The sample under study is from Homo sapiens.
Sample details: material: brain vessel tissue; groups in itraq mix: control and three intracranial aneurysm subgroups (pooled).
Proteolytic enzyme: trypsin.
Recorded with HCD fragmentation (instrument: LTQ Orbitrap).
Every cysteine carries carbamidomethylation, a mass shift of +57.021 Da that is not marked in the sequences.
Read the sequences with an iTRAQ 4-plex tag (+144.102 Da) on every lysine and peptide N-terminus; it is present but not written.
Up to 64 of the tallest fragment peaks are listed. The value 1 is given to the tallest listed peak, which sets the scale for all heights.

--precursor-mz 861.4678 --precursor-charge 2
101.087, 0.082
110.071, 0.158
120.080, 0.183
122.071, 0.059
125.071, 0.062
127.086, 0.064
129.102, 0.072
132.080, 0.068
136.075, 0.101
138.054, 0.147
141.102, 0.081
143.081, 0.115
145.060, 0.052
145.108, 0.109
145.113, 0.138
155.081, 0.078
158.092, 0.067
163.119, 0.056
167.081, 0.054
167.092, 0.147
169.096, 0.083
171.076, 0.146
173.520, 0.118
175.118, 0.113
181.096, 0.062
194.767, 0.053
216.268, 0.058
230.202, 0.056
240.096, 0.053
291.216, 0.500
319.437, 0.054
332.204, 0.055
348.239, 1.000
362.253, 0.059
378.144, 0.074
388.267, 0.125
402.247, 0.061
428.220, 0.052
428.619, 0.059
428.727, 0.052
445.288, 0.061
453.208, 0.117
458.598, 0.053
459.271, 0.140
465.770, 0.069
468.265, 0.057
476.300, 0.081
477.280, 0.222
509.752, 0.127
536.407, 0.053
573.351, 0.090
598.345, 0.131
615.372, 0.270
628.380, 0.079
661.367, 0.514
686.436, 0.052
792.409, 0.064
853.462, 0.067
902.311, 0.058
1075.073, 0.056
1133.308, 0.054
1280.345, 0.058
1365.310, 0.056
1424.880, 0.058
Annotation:
ion	m/z
y1	291.216
y2	348.239
y3	477.280
y5	661.367
y6	792.409
b3	459.271
b4	615.372
b7++	465.770
b4-NH3	598.345
a1	230.202
internal-PA-CO	141.102
internal-PA	169.096
F immonium	120.080
Shortlist:
* ISNRPAFMPSEGK | 0.50
* LSNRPAFMPSEGK | 0.50
Measured neutral mass: 1720.921 Da